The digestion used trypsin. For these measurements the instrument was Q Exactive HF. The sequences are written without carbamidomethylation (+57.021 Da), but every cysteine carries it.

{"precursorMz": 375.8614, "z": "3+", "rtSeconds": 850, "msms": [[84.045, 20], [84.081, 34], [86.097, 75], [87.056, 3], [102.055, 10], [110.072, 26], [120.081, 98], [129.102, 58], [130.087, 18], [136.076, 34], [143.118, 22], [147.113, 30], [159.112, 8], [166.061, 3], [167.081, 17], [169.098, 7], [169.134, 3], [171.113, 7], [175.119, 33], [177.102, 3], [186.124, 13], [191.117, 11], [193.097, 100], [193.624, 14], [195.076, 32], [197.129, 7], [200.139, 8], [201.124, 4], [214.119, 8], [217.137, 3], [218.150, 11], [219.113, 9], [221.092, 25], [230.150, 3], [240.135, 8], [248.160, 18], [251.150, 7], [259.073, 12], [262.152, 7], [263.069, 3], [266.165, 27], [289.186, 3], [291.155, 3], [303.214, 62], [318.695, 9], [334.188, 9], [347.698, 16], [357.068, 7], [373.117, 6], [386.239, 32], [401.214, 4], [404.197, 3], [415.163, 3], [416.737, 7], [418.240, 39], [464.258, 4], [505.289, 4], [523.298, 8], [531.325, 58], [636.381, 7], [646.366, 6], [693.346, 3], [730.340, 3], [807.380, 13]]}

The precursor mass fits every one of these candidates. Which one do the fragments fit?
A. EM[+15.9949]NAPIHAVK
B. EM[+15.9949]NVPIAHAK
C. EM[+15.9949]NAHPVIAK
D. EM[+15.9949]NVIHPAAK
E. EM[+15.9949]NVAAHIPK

EM[+15.9949]NVIHPAAK, candidate D.

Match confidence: 99%
What each peak is:
  84.045 immonium E-H2O
  84.081 immonium K-NH3
  86.097 immonium L/I
  87.056 immonium N
  102.055 a_1
  110.072 immonium H
  129.102 y_1-H2O
  130.087 y_1-NH3
  147.113 y_1
  193.624 y_4 2+
  200.139 y_2-H2O
  201.124 y_2-NH3
  218.150 y_2
  240.135 internal-PAA
  259.073 b_2-H2O
  262.152 y_5 2+
  289.186 y_3
  318.695 y_6 2+
  373.117 b_3-H2O
  386.239 y_4
  416.737 y_8-NH3 2+
  464.258 internal-NVIH
  523.298 y_5
  636.381 y_6